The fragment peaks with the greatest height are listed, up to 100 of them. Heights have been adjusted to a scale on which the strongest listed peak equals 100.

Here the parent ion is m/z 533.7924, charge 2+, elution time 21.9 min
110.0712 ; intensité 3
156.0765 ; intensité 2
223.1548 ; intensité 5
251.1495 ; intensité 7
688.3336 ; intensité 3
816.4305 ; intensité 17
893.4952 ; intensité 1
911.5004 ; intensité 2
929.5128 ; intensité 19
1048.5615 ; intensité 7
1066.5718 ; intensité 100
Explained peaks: y1 +H (156.08), y6 (688.33), y7 +K (816.43), y8 +L (929.51), b2 +HL (251.15), b8 (911.50), b8-18 (893.50), a2 (223.15), precursor (1066.57), imm. H (110.07)
Proposed peptide: HLKSRTTSH
P(correct): 99%
Precursor mass error: +2.2 ppm
Matched intensity: 96%
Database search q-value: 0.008
Protein: Histone H2A.Z (H2AZ1, P0C0S5)
Residues whose order the peaks leave open: S4-S8

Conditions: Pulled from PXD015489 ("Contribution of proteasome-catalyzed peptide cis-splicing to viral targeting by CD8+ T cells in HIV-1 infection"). The sample originates from Homo sapiens. Cells lysed, HLA-I complexes immunoprecipitated with W6/32, peptides acid-eluted, RP-HPLC fractionated (odd/even pools without beta2-microglobulin), label-free LC-MS/MS on Orbitrap Fusion Lumos with de novo sequencing. Enzyme: none (no digestion step). Instrument of acquisition: Orbitrap Fusion Lumos.